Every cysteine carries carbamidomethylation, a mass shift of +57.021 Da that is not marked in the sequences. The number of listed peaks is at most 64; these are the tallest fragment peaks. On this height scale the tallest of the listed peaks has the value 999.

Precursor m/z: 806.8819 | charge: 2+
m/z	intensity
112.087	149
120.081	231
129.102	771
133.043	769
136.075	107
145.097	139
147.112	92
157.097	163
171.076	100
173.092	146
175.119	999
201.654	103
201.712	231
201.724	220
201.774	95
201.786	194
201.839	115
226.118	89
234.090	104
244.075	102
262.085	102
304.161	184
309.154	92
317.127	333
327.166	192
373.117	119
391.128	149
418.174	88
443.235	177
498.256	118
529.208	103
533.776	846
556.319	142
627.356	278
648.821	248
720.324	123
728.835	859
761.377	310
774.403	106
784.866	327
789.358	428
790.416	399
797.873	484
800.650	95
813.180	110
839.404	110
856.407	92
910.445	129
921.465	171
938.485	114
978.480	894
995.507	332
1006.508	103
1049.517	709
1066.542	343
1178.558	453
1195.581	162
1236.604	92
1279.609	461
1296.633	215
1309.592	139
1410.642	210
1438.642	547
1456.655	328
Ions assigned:
175.119: y1 +R
304.161: y2 +E
938.485: y7
995.507: y8 +G
498.256: y8^2+
1066.542: y9 +A
533.776: y9^2+
1195.581: y10 +E
1296.633: y11 +T
648.821: y11^2+
1456.655: y12 +C
728.835: y12^2+
157.097: b2 +GV
317.127: b3 +C
418.174: b4 +T
1309.592: b12
1438.642: b13 +E
443.235: y3-NH3
556.319: y4-NH3
627.356: y5-NH3
790.416: y6-NH3
921.465: y7-NH3
978.480: y8-NH3
1049.517: y9-NH3
1178.558: y10-NH3
1279.609: y11-NH3
720.324: y12-NH3^2+
529.208: b5-H2O
129.102: a2
1410.642: a13
797.873: precursor-H2O^2+
234.090: CT-CO internal
244.075: CT-H2O internal
262.085: CT internal
373.117: CTE-H2O internal
391.128: CTE internal
112.087: Imm-R-NH3
133.043: Imm-C(cam)
136.075: Imm-Y
ID: GVCTEAGMYALRER [99%]
PTMs: only the fixed ones
Elemental formula: C66H109N21O22S2
Theoretical neutral mass: 1611.7497 Da
Share of listed intensity explained: 77%
Backbone bonds with an ion: 8 of 13
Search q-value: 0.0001
Protein: 26S proteasome regulatory subunit 8 (PSMC5, P62195)
Residues: 361-374
Species: Homo sapiens

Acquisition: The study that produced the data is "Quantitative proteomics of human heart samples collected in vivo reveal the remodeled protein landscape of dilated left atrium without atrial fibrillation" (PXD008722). The sample was prepared from Homo sapiens. The sample: material: right atrium biopsy; clinical group: mitral valve regurgitation; fraction: 9. Enzymatic digestion was performed using trypsin. The peptide ions were fragmented by HCD; the mass spectrometer was Q Exactive.